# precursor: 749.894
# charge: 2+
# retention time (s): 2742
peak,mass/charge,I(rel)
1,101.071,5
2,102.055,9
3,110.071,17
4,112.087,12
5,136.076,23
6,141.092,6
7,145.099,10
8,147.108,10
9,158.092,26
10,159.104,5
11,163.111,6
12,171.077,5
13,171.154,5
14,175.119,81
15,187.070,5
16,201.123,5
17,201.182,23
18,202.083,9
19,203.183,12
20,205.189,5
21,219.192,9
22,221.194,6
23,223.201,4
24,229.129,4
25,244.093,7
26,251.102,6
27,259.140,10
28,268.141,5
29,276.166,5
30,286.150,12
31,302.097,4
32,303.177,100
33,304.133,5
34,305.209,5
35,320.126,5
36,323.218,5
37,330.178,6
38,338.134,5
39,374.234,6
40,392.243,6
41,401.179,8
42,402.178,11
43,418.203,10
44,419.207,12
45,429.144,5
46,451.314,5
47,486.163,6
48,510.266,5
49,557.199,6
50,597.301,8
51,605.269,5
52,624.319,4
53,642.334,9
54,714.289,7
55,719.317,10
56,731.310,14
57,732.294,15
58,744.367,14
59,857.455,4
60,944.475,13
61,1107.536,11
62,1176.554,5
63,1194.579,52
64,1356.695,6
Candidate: (itraq8)-SYSIFSYATR
Assignment confidence: 99%
Modified residues: an iTRAQ 8-plex tag on the N-terminus
Monoisotopic mass: 1497.7770 Da
Share of listed intensity explained: 33%
Precursor neutral mass: 1497.773 Da
Residues whose order the peaks leave open: Y7-A8
Explained peaks: 175.119 y1; 276.166 y2; 510.266 y4; 597.301 y5; 744.367 y6; 857.455 y7; 944.475 y8; 1107.536 y9; 392.243 b1; 642.334 b3; 158.092 y1-NH3; 259.140 y2-NH3; 330.178 y3-NH3; 624.319 b3-H2O; 112.087 imm(R-NH3); 136.076 imm(Y); 305.209 cleaved tag

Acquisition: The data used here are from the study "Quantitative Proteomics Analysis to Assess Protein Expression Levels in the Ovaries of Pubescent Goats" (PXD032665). The sample analysed here came from Capra hircus. Recorded for this sample: strain: Anhui white goat; material: ovary; itraq mix: prepubertal and pubertal ovaries. Protease for the digest: trypsin. The instrument used was Q Exactive HF.